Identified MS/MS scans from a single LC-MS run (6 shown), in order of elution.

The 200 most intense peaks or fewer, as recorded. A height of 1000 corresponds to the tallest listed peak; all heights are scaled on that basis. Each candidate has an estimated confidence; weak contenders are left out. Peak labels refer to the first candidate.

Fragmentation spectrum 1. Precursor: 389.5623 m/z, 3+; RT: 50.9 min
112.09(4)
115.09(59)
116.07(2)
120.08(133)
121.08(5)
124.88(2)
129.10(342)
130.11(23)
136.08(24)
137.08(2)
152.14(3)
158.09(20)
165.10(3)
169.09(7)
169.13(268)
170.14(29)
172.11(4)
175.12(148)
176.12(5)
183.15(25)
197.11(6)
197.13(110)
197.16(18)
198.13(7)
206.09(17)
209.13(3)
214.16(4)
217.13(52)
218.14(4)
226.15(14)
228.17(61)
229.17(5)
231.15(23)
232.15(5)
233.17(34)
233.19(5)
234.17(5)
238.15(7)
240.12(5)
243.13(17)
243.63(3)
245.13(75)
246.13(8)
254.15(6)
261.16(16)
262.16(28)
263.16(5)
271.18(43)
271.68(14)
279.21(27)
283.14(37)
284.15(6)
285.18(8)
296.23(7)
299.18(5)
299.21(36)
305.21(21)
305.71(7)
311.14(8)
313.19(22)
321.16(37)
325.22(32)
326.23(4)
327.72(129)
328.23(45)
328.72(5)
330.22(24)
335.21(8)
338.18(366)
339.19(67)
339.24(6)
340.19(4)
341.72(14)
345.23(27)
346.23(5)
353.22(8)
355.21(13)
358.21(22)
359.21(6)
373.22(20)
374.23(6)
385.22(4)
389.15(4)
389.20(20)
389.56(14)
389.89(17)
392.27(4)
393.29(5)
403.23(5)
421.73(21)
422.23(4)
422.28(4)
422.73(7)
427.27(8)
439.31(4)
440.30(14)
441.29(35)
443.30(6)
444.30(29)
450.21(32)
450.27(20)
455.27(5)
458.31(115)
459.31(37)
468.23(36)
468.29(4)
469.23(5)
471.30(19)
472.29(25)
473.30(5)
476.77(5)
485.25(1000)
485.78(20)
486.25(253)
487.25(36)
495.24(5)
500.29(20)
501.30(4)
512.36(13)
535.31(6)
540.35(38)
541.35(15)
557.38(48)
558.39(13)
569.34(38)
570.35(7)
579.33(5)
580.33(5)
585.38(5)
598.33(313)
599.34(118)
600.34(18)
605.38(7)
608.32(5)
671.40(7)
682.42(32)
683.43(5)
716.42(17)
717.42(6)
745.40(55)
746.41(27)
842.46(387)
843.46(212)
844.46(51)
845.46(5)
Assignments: y1 +R at 175.12 | y2 +Y at 338.18 | y3 +F at 485.25 | y3^2+ at 243.13 | y4 +L at 598.33 | y5 +F at 745.40 | y6 +P at 842.46 | y6^2+ at 421.73 | y7^2+ +K at 485.78 | y8^2+ +V at 535.31 | b2 +PV at 197.13 | b3 +K at 325.22 | b5 +PF at 569.34 | b5^2+ at 285.18 | b6 +L at 682.42 | b6^2+ at 341.72 | y1-NH3 at 158.09 | y2-NH3 at 321.16 | y3-NH3 at 468.23 | a2 at 169.13 | prec^3+ at 389.56 | internal PF-CO at 217.13 | internal KP at 226.15 | internal VK at 228.17 | internal FL-CO at 233.17 | internal PF at 245.13 | internal FL at 261.16 | internal FY-CO at 283.14 | internal FY at 311.14 | internal PFL at 358.21 | internal KPF at 373.22 | internal VKPF at 472.29 | immonium R-NH3 at 112.09 | immonium F at 120.08 | immonium Y at 136.08 | immonium F 13C at 121.08 | immonium Y 13C at 137.08 | a2 13C at 170.14 | y1 13C at 176.12 | b2 13C at 198.13 | internal PF-CO 13C at 218.14 | internal VK 13C at 229.17 | internal FL-CO 13C at 234.17 | y3^2+ 13C at 243.63 | internal PF 13C at 246.13 | internal FY-CO 13C at 284.15 | b3 13C at 326.23 | y2 13C at 339.19 | y2 13C2 at 340.19 | internal PFL 13C at 359.21 | internal KPF 13C at 374.23 | prec^3+ 13C at 389.89 | y3-NH3 13C at 469.23 | internal VKPF 13C at 473.30 | y3 13C at 486.25 | y3 13C2 at 487.25 | b5 13C at 570.35 | y4 13C at 599.34 | y4 13C2 at 600.34 | b6 13C at 683.43 | y5 13C at 746.41 | y6 13C at 843.46 | y6 13C2 at 844.46 | y6 13C3 at 845.46
Shortlist: {"PVKPFLFYR": "99%"}
Theoretical neutral mass: 1165.6648 Da | Backbone bonds with an ion: 8 of 8 | Organism: Homo sapiens

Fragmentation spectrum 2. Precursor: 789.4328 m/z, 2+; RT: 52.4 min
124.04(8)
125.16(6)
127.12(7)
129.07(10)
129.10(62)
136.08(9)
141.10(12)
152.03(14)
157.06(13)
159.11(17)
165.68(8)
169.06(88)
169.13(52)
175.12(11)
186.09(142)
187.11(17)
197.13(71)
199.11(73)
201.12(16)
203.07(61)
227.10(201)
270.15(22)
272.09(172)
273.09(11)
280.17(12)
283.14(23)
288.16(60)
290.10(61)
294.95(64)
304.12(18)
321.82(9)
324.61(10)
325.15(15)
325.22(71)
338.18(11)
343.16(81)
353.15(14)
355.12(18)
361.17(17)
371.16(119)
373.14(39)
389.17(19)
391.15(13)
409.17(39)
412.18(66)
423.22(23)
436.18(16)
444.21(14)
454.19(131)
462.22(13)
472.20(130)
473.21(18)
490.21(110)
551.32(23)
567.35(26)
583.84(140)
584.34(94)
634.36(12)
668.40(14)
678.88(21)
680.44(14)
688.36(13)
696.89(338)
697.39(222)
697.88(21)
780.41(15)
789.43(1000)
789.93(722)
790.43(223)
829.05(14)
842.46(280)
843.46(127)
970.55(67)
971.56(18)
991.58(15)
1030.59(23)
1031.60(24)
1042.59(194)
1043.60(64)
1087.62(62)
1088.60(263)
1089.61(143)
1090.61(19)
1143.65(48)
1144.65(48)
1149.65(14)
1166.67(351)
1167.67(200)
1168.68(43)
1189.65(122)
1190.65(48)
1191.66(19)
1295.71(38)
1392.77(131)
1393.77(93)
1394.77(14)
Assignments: y1 +R at 175.12 | y2 +Y at 338.18 | y6 at 842.46 | y7 +K at 970.55 | y9 +PV at 1166.67 | y9^2+ at 583.84 | y10 +E at 1295.71 | y11 +P at 1392.77 | y11^2+ at 696.89 | b2 +GQ at 186.09 | b3 +P at 283.14 | b4 +E at 412.18 | y9-NH3 at 1149.65 | b2-NH3 at 169.06 | prec^2+ at 789.43 | internal PVK at 325.22 | internal PEPV at 423.22 | internal PEPVK at 551.32 | immonium Y at 136.08 | y9^2+ 13C at 584.34 | y11^2+ 13C at 697.39 | prec^2+ 13C at 789.93 | prec^2+ 13C2 at 790.43 | y6 13C at 843.46 | y7 13C at 971.56 | y9 13C at 1167.67 | y9 13C2 at 1168.68 | y11 13C at 1393.77 | y11 13C2 at 1394.77
Shortlist: {"GQPEPVKPFLFYR": "90%"}
Theoretical neutral mass: 1576.8402 Da | Backbone bonds with an ion: 7 of 12 | Organism: Homo sapiens

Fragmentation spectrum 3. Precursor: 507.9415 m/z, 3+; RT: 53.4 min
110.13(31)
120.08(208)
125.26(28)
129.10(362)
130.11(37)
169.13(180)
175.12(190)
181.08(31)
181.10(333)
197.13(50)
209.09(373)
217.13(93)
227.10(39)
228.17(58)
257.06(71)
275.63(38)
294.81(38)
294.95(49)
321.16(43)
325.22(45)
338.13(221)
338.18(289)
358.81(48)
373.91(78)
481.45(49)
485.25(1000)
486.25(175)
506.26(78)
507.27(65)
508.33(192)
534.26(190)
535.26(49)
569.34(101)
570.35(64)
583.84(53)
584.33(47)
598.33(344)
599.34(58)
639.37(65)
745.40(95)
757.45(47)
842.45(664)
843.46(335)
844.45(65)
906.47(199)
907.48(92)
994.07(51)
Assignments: y1 +R at 175.12 | y2 +Y at 338.18 | y3 +F at 485.25 | y4 +L at 598.33 | y5 +F at 745.40 | y6 +P at 842.45 | y9^2+ +PVK at 583.84 | b2 +Q[Deamidated]P at 227.10 | y2-NH3 at 321.16 | b2-H2O at 209.09 | b3-H2O at 338.13 | b5-H2O at 534.26 | b8-H2O at 906.47 | internal PV-CO at 169.13 | internal PV at 197.13 | internal VK at 228.17 | internal PVK at 325.22 | internal PVKPF at 569.34 | immonium F at 120.08 | y3 13C at 486.25 | b5-H2O 13C at 535.26 | internal PVKPF 13C at 570.35 | y4 13C at 599.34 | y6 13C at 843.46 | b8-H2O 13C at 907.48
Shortlist: {"Q[Deamidated]PEPVKPFLFYR": "99%"}
Theoretical neutral mass: 1520.8028 Da | Backbone bonds with an ion: 8 of 11 | Organism: Homo sapiens

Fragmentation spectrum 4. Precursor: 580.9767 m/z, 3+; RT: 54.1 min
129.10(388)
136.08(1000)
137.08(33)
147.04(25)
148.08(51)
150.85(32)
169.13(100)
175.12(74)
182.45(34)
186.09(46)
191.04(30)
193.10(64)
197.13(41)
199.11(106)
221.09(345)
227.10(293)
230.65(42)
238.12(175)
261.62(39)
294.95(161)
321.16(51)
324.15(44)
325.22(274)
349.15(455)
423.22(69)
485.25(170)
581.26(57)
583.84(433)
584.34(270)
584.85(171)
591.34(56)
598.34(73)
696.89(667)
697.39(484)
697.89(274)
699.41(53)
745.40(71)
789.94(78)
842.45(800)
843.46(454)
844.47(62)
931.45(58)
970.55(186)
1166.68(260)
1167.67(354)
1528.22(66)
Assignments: y1 +R at 175.12 | y3 +FY at 485.25 | y4 +L at 598.34 | y5 +F at 745.40 | y6 +P at 842.45 | y7 +K at 970.55 | y9 +PV at 1166.68 | y9^2+ at 583.84 | y11^2+ +PE at 696.89 | b2 +YG at 221.09 | b3 +Q at 349.15 | a2 at 193.10 | a3 at 321.16 | internal PV-CO at 169.13 | internal GQ at 186.09 | internal PV at 197.13 | internal PE-CO at 199.11 | internal PE at 227.10 | internal PEP at 324.15 | internal PVK at 325.22 | internal PEPV at 423.22 | immonium Y at 136.08 | immonium Y 13C at 137.08 | y9^2+ 13C at 584.34 | y9^2+ 13C2 at 584.85 | y11^2+ 13C at 697.39 | y11^2+ 13C2 at 697.89 | y6 13C at 843.46 | y6 13C2 at 844.47 | y9 13C at 1167.67
Shortlist: {"YGQPEPVKPFLFYR": "99%"}
Theoretical neutral mass: 1739.9035 Da | Backbone bonds with an ion: 9 of 13 | Organism: Homo sapiens

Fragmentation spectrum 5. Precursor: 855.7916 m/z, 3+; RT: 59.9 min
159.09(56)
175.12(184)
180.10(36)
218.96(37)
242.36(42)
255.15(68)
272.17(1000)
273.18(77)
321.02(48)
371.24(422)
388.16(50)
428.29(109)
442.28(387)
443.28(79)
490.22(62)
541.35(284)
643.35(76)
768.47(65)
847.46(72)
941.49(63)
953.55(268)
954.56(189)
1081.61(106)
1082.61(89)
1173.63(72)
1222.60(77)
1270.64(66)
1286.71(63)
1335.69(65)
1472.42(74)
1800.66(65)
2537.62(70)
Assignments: y1 +R at 175.12 | y2 +P at 272.17 | y3 +V at 371.24 | y4 +A at 442.28 | y5 +V at 541.35 | y7 +NL at 768.47 | y9 +GQ at 953.55 | y10 +Q at 1081.61 | y2-NH3 at 255.15 | immonium W at 159.09 | y2 13C at 273.18 | y4 13C at 443.28 | y9 13C at 954.56 | y10 13C at 1082.61
Shortlist: {"GTINDLNQQVWTLQGQNLVAVPR as its M+1 isotope": "85%", "something else": "15%"}
Theoretical neutral mass: 2563.3507 Da | Backbone bonds with an ion: 8 of 22 | Organism: Homo sapiens

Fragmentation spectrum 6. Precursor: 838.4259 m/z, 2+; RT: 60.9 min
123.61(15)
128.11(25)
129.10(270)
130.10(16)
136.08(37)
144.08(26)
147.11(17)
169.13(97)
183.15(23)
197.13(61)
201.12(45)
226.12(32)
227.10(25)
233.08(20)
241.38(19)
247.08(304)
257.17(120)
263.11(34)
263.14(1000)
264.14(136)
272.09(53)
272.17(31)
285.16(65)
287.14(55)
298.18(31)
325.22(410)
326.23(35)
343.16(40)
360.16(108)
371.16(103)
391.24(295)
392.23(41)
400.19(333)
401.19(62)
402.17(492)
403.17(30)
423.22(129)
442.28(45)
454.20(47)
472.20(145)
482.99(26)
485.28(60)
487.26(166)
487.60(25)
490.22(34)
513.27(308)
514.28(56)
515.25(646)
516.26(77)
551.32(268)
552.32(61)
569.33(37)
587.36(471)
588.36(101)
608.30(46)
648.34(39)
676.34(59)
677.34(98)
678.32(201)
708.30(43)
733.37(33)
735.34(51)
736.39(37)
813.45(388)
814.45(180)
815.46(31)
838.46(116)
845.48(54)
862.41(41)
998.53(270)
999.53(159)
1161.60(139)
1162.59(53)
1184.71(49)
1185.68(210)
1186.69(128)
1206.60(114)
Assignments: y2 +PF at 263.14 | y3 +K at 391.24 | y5 +PV at 587.36 | y7 +PE at 813.45 | y9 +GQ at 998.53 | y10 +Y at 1161.60 | b2 +[Acetyl]-IM at 287.14 | b3 +D at 402.17 | b4 +L at 515.25 | b5 +Y at 678.32 | b6 +G at 735.34 | a1 at 128.11 | a4 at 487.26 | internal PV-CO at 169.13 | internal PV at 197.13 | internal QP at 226.12 | internal PE at 227.10 | internal MD at 247.08 | internal PVK at 325.22 | internal MDL at 360.16 | internal PEPV at 423.22 | internal PEPVK at 551.32 | immonium Y at 136.08 | y2 13C at 264.14 | internal PVK 13C at 326.23 | y3 13C at 392.23 | b3 13C at 403.17 | internal PEPVK 13C at 552.32 | y5 13C at 588.36 | y7 13C at 814.45 | y9 13C at 999.53 | y10 13C at 1162.59
Shortlist: {"[Acetyl]-IMDLYGQPEPVKPF": "99%"}
Theoretical neutral mass: 1674.8327 Da | Backbone bonds with an ion: 9 of 13 | Organism: Homo sapiens

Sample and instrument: The sample was obtained from Homo sapiens. Fragmentation used: HCD.